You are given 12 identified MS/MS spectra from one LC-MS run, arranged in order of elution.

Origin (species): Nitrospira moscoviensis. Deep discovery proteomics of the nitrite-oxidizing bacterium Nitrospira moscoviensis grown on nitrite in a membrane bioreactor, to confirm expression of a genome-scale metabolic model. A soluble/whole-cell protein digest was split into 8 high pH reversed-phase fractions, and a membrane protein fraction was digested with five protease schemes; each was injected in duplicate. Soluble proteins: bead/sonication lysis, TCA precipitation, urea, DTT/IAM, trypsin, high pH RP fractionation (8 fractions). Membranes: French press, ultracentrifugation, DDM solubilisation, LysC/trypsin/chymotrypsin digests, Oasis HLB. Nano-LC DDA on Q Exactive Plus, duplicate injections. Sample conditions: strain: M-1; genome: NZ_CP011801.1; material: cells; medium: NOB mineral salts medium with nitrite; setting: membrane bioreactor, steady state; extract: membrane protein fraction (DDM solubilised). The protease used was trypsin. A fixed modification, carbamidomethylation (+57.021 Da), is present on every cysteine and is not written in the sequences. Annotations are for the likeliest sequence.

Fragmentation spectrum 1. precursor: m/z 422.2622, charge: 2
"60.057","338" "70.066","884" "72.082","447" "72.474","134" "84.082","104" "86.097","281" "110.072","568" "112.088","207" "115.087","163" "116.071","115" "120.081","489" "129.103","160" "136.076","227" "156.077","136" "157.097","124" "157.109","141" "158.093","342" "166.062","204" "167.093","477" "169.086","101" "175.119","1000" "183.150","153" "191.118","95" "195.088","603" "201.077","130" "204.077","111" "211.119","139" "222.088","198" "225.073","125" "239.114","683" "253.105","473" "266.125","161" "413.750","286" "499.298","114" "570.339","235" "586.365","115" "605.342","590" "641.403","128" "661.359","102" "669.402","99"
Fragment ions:
immonium V: 72.082
immonium L/I: 86.097
immonium R-NH3: 112.088
y1-H2O: 157.109
y1-NH3: 158.093
y1: 175.119
prec-NH3 2+: 413.750
b5: 499.298
b6: 570.339
y6: 586.365
b7: 669.402
Call: RTGIAAVR, probability 98%
Chemical formula: C35H66N14O10 | Error: +1.4 ppm | Cleavages seen: 4 of 7

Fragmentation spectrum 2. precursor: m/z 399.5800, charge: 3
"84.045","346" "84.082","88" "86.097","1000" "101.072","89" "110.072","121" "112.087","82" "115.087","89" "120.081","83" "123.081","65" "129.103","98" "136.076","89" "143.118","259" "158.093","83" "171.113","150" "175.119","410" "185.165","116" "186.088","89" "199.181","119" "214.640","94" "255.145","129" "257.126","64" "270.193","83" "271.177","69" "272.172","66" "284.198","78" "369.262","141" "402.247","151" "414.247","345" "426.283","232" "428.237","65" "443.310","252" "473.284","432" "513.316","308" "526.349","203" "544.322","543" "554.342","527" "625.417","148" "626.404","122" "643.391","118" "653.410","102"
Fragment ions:
immonium Q-NH3: 84.045
immonium L/I: 86.097
immonium Q: 101.072
immonium R-NH3: 112.087
y1-NH3: 158.093
y1: 175.119
internal GQ: 186.088
internal AAN: 257.126
b2: 270.193
y2-NH3: 271.177
b3: 369.262
y3: 402.247
b4: 426.283
y4: 473.284
a5: 526.349
y5: 544.322
b5: 554.342
a6: 625.417
y6: 643.391
b6: 653.410
Call: RLVGQVAANLR, probability 99%
Chemical formula: C51H93N19O14 | Error: +2.7 ppm | Cleavages seen: 8 of 10
Probable second peptide in the scan: GLIVAAPR (2+, m/z 398.76): b2 171.113, y2 272.172, b3 284.198, y4 414.247, y5 513.316, y6 626.404

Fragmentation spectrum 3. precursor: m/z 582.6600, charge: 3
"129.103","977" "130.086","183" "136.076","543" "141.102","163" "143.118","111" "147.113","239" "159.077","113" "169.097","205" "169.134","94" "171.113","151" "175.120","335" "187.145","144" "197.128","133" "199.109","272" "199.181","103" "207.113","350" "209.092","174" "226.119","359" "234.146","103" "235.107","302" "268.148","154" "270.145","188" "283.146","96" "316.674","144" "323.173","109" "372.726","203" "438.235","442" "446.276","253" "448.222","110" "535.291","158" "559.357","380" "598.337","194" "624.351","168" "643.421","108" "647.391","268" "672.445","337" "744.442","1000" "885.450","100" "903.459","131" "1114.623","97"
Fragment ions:
y1-H2O: 129.103
y1-NH3: 130.086
y1: 147.113
a2: 171.113
b2: 199.109
b3: 270.145
internal PPQ: 323.173
y6 2+: 372.726
b5: 438.235
b6: 535.291
internal PPQFK: 598.337
y5: 647.391
y6: 744.442
b10-H2O: 885.450
b10: 903.459
y10: 1114.623
Call: TPAPAPPPSSVPPQFKK, probability 98%
Chemical formula: C82H128N20O22 | Error: +4.0 ppm | Cleavages seen: 9 of 16

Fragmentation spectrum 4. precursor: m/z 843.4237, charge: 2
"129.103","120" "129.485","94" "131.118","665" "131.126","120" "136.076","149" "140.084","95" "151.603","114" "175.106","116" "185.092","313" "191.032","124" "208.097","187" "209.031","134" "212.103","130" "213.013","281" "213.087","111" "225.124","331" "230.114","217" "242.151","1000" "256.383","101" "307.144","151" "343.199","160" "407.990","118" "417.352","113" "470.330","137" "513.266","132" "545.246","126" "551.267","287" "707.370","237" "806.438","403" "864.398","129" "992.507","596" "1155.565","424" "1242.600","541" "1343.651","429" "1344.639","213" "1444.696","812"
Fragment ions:
y1-H2O: 129.103
immonium Y: 136.076
internal QT-H2O: 212.103
b2-NH3: 225.124
internal QT: 230.114
b2: 242.151
y2: 307.144
b3: 343.199
b5-H2O: 513.266
y4: 551.267
y5: 707.370
y6: 806.438
y8: 992.507
y9: 1155.565
y10: 1242.600
y11: 1343.651
y12: 1444.696
Call: IQTTSYGEVRPFCK, probability 99%
Chemical formula: C74H116N20O23S | Error: +5.1 ppm | Cleavages seen: 9 of 13

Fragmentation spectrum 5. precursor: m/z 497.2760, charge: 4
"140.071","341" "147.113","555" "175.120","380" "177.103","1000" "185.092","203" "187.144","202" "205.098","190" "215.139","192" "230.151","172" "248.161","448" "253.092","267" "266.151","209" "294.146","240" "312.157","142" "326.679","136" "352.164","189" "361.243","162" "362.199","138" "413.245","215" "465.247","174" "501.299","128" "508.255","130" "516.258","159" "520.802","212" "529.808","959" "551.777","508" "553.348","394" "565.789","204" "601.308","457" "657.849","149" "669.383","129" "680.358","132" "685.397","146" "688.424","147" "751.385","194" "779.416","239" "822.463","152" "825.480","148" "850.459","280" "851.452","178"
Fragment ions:
y1: 147.113
a2: 185.092
y2-H2O: 230.151
y2: 248.161
b3-H2O: 294.146
b3: 312.157
internal VHD: 352.164
y3: 361.243
y7 2+: 413.245
internal HDVI: 465.247
y6: 688.424
y7: 825.480
Call: (-17.03)-QTVAGLRESHVHDVIITK, probability 90%
Chemical formula: C87H144N26O27 | Error: +2.8 ppm | Cleavages seen: 6 of 17

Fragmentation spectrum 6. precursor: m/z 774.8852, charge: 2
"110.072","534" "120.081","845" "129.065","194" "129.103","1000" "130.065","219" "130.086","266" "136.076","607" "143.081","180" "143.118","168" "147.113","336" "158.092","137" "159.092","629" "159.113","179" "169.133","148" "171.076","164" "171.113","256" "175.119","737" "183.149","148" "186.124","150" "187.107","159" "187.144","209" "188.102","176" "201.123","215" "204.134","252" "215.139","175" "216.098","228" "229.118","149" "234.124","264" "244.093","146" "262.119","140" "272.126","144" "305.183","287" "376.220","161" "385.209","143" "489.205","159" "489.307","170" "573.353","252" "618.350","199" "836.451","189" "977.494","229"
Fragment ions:
y1-H2O: 129.103
y1-NH3: 130.086
y1: 147.113
y2-H2O: 186.124
y2-NH3: 187.107
a2: 188.102
y2: 204.134
b2: 216.098
y3: 305.183
y4: 376.220
internal DMIE: 489.205
y5: 489.307
y6: 618.350
y9: 977.494
Call: NTQDIDMIELATGK, probability 99%
Chemical formula: C64H109N17O25S | Error: +3.7 ppm | Cleavages seen: 8 of 13

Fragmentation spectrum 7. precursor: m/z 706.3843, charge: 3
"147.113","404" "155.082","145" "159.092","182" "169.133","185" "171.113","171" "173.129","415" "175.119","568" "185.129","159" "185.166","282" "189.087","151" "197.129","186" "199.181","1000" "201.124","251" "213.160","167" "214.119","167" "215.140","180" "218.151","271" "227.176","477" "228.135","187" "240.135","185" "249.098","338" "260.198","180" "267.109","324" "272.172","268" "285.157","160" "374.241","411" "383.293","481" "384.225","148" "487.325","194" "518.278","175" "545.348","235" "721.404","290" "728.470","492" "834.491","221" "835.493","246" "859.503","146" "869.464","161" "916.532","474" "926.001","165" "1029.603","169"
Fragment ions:
y1: 147.113
a2: 199.181
y2-NH3: 201.124
y2: 218.151
b2: 227.176
internal GVA: 228.135
y4: 374.241
y5: 487.325
y8: 728.470
y9: 859.503
y10: 916.532
Call: ILEQKEM(+15.99)EALGMGALLGVAK, probability 90%
Chemical formula: C92H161N23O29S2 | Error: +1.8 ppm | Cleavages seen: 8 of 19

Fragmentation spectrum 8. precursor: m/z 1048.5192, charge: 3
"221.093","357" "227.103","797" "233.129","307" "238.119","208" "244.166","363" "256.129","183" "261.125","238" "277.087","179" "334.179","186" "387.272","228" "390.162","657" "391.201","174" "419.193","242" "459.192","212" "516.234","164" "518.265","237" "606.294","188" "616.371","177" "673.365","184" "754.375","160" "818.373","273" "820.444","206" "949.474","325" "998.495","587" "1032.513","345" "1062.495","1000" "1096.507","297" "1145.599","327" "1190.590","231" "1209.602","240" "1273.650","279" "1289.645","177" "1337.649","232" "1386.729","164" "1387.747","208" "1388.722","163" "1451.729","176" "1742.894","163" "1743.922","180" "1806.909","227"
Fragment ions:
internal APS-H2O: 238.119
y2: 244.166
internal APS: 256.129
internal AYV: 334.179
y3: 391.201
internal PSAY: 419.193
internal PSAYV: 518.265
y5: 606.294
y7-CH4SO: 754.375
y7: 818.373
y9-CH4SO: 998.495
b19-H2O 2+: 1032.513
y9: 1062.495
y10: 1190.590
y11: 1289.645
y12: 1388.722
y16: 1806.909
Call: STPEYIM(+15.99)ESIVAPSAYVVKPFPDNTM(+15.99)PK, probability 90%
Chemical formula: C142H219N31O45S2 | Error: +3.7 ppm | Cleavages seen: 9 of 27

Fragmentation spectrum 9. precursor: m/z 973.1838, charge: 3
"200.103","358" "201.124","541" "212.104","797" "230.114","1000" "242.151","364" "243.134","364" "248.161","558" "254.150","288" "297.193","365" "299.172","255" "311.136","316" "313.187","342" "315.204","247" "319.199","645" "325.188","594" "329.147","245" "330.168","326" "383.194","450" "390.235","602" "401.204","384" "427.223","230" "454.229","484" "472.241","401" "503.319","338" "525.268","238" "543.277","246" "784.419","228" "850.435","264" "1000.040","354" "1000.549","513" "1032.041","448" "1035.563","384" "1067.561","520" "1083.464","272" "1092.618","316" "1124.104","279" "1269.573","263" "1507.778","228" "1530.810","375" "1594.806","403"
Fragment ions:
internal AQ: 200.103
internal SL: 201.124
b3-H2O: 212.104
b3: 230.114
internal QL: 242.151
internal LE: 243.134
y2: 248.161
internal GLQ: 299.172
internal EAQ-H2O: 311.136
internal AQL: 313.187
y3: 319.199
b4-H2O: 325.188
internal EAQ: 329.147
internal SLE: 330.168
y4: 390.235
internal ASLE: 401.204
b5-H2O: 454.229
b5: 472.241
y5: 503.319
b6-H2O: 525.268
b6: 543.277
b8: 784.419
y8: 850.435
y20-CH4SO 2+: 1000.040
y20-CH4SO 2+ isotope: 1000.549
y20 2+: 1032.041
y21-CH4SO 2+: 1035.563
y21 2+: 1067.561
y22 2+: 1124.104
y14: 1507.778
y15-CH4SO: 1530.810
y15: 1594.806
Call: AASLEAQLAGLQGISGEKETLAM(+15.99)ELAATK, probability 90%
Chemical formula: C124H213N33O45S | Error: +6.2 ppm | Cleavages seen: 13 of 28

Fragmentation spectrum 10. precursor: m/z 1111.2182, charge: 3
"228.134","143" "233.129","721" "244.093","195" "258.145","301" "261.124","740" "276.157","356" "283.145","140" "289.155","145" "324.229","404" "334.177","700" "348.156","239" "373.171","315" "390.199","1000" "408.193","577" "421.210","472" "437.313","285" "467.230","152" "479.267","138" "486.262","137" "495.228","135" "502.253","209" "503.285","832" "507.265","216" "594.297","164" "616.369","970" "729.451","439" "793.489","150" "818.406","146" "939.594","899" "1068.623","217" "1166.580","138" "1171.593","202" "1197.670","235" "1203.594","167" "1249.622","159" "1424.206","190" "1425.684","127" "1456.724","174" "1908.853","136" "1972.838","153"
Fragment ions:
internal IN: 228.134
internal PY-CO: 233.129
internal NE: 244.093
y2-H2O: 258.145
internal PY: 261.124
y2: 276.157
internal PLI: 324.229
b3: 334.177
internal SPY: 348.156
y3-NH3: 373.171
y3: 390.199
internal PYF: 408.193
b4: 421.210
internal PLIL: 437.313
y4-NH3: 486.262
internal SPYF: 495.228
y4: 503.285
internal PYFV: 507.265
y5: 616.369
y6: 729.451
y8: 939.594
y9: 1068.623
y10: 1197.670
Call: GYISPYFVTNAERM(+15.99)ECSLEEPLILINEK, probability 90%
Chemical formula: C148H231N35O48S2 | Error: +5.3 ppm | Cleavages seen: 10 of 27

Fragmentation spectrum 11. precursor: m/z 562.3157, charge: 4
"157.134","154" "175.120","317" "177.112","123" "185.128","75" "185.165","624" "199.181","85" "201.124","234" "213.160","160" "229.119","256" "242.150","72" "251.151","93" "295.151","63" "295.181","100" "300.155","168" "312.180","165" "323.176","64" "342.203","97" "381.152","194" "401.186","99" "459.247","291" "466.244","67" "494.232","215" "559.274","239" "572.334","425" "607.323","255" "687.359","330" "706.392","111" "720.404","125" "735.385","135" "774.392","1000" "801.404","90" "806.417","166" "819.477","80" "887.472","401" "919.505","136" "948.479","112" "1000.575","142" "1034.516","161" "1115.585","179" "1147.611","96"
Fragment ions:
internal AL-CO: 157.134
y1: 175.120
internal AL: 185.128
a2: 185.165
internal LS: 201.124
b2: 213.160
internal LD: 229.119
internal LQ: 242.150
internal HL: 251.151
y2-NH3: 295.151
internal ALD: 300.155
y2: 312.180
internal LDL: 342.203
internal DQH: 381.152
y3: 459.247
y4: 572.334
y5: 687.359
b6: 706.392
y6: 774.392
b7: 819.477
y7: 887.472
y8: 1000.575
y9: 1115.585
Call: VLDQHLLQALDLLSDLFHR, probability 99%
Chemical formula: C102H164N28O29 | Error: +5.2 ppm | Cleavages seen: 12 of 18

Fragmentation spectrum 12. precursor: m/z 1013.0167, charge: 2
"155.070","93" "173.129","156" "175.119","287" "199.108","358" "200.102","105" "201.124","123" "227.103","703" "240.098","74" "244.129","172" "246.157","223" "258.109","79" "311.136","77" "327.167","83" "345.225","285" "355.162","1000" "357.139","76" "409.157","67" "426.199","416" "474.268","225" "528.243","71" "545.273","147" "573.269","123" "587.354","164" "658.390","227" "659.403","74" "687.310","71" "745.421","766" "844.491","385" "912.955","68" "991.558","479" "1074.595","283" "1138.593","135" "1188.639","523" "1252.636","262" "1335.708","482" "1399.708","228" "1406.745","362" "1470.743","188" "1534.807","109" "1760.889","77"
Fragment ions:
a2: 173.129
y1: 175.119
internal TP: 199.108
internal QA: 200.102
b2: 201.124
internal PE: 227.103
internal EQ-H2O: 240.098
y2: 246.157
internal EQ: 258.109
y3: 345.225
internal PEQ: 355.162
internal FNM(+15.99): 409.157
internal PEQA: 426.199
y4: 474.268
internal PEQAF: 573.269
y5: 587.354
y6: 658.390
internal PEQAFN: 687.310
y7: 745.421
y8: 844.491
y16 2+: 912.955
y9: 991.558
y10-CH4SO: 1074.595
y10: 1138.593
y11-CH4SO: 1188.639
y11: 1252.636
y12-CH4SO: 1335.708
y12: 1399.708
y13-CH4SO: 1406.745
y13: 1470.743
y14-CH4SO: 1534.807
Call: VTPEQAFNM(+15.99)FVSALEVAR, probability 99%
Chemical formula: C90H141N23O28S | Error: +7.5 ppm | Cleavages seen: 14 of 17